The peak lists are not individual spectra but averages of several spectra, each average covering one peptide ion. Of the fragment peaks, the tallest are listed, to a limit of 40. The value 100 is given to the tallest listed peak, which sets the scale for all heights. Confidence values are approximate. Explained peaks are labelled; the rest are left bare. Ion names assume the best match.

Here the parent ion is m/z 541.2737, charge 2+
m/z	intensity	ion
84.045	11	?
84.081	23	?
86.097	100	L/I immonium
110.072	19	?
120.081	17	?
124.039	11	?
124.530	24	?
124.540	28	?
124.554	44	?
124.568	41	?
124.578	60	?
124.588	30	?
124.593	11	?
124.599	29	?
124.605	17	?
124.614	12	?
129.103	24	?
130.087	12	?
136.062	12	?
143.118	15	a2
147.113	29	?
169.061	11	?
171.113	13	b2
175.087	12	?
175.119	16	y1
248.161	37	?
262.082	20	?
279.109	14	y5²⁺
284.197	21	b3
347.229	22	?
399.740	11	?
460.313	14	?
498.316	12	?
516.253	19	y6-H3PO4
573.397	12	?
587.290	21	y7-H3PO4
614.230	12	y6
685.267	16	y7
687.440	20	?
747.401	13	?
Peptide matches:
1. GIILAGGS[Phospho]GTR | moderate
2. GIILAGGSGT[Phospho]R | very low
Localization is not certain.

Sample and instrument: Source organism: Escherichia coli. Fragmentation = HCD.